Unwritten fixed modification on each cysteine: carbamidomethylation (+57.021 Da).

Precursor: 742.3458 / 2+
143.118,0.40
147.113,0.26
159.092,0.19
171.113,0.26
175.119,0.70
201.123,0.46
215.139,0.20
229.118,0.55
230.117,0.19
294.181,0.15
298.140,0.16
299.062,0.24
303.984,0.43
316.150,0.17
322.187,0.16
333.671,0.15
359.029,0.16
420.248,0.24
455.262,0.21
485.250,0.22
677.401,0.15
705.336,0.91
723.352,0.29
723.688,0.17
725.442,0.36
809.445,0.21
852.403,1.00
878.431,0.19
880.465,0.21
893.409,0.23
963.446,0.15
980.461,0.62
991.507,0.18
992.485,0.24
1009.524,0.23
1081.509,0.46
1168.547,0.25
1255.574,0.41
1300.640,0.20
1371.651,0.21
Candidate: LDSSTQFGYYFR (high)
Formula: C69H94N16O21; Monoisotopic mass: 1482.6779 Da; Backbone bonds with an ion: 9 of 11; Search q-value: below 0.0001; From protein: DNA mismatch repair protein Msh2 (MSH2, Q3MHE4); Protein positions: 513-524; Taxon: Bos taurus; Precursor neutral mass: 1482.677 Da
Assigned peaks: 175.119 y1, 201.123 a2, 229.118 b2, 298.140 b3-18, 316.150 b3, 322.187 y2, 485.250 y3, 705.336 y5, 852.403 y6, 980.461 y7, 1081.509 y8, 1168.547 y9, 1255.574 y10

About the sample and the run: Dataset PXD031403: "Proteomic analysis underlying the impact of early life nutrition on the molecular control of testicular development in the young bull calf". This one is from Bos taurus. Recorded for this sample: material: testes parenchyma. Protease used: trypsin. Fragmentation was carried out by HCD, with Q Exactive as the instrument.